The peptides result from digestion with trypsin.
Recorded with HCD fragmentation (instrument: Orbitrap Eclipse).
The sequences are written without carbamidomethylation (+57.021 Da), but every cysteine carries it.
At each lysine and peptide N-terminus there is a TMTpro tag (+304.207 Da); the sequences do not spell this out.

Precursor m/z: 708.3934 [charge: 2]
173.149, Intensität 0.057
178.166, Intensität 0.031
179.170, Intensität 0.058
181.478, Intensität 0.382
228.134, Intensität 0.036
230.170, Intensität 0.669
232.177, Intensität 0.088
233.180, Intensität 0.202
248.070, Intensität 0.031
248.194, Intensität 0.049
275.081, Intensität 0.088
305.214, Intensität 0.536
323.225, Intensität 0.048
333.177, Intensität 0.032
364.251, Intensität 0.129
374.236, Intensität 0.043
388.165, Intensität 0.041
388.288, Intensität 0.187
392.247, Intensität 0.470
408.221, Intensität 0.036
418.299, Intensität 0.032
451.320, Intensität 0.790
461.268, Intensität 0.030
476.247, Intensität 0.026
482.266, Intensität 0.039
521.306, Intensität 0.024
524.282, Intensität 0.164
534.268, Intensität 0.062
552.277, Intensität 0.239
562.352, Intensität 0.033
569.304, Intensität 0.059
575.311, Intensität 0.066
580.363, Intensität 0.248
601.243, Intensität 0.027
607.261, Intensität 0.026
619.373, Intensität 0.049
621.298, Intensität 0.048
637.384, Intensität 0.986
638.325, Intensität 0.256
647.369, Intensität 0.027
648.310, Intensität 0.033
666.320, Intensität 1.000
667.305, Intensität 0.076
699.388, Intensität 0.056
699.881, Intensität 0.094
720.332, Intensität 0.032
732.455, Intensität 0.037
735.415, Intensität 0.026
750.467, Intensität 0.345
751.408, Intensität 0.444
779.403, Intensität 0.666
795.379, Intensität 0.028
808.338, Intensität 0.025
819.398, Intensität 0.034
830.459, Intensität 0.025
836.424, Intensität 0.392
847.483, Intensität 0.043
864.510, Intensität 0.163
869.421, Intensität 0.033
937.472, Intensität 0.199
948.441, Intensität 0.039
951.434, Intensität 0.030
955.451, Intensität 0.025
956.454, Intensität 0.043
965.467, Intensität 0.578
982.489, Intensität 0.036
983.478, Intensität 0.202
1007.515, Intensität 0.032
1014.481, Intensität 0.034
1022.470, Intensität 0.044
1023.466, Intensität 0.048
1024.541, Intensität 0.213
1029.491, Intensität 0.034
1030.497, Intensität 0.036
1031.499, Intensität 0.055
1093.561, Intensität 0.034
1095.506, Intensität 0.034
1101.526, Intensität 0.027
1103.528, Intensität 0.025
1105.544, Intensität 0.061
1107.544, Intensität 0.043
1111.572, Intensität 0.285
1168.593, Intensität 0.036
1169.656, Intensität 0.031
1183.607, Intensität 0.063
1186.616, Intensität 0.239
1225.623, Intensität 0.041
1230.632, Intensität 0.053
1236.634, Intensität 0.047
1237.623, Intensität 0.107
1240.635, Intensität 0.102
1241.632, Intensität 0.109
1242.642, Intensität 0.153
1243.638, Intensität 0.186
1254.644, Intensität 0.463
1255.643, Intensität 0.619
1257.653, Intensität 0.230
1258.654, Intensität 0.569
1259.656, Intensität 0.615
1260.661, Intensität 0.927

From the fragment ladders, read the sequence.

For precursor m/z 708.3934 and charge 2+: neutral mass 1414.772 Da.

Here is the y series, read from the C-terminus and starting from water plus a proton (19.018):
y1 451.320: +432.302 = K(+304.21)
y2 580.363: +129.043 = E
y3 637.384: +57.021 = G
y4 750.467: +113.083 = L/I
y5 864.510: +114.043 = N
y6 1024.541: +160.031 = C(+57.02)
Last y -> MH+ (whole peptide): 391.24 = S with the terminal +304.21

Stepping through the b ions from the N-terminus, beginning from a proton (1.007):
b1 392.247: +391.240 = S with the terminal +304.21
b2 552.277: +160.030 = C(+57.02)
b3 666.320: +114.043 = N
b4 779.403: +113.083 = L/I
b5 836.424: +57.021 = G
b6 965.467: +129.043 = E
What remains between the final b ion and the whole peptide (MH+, less water)? 432.30 = K(+304.21)

With a calculated mass of 1414.774 Da, SCNLGEK is the matched peptide. Telling L from I takes more than these masses.

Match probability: 99%
What each peak is: internal NL = 228.134, internal CN = 275.081, whole tag = 305.214, a1 = 364.251, internal CNL = 388.165, b1 = 392.247, y1 = 451.320, a2 = 524.282, b2-H2O = 534.268, b2 = 552.277, y2-H2O = 562.352, y2 = 580.363, y3-H2O = 619.373, y3 = 637.384, a3 = 638.325, b3-H2O = 648.310, b3 = 666.320, parent-H2O²⁺ = 699.388, parent-NH3²⁺ = 699.881, y4-H2O = 732.455, y4 = 750.467, a4 = 751.408, b4 = 779.403, b5-NH3 = 819.398, b5 = 836.424, y5-NH3 = 847.483, y5 = 864.510, a6 = 937.472, b6-NH3 = 948.441, b6 = 965.467, y6-NH3 = 1007.515, y6 = 1024.541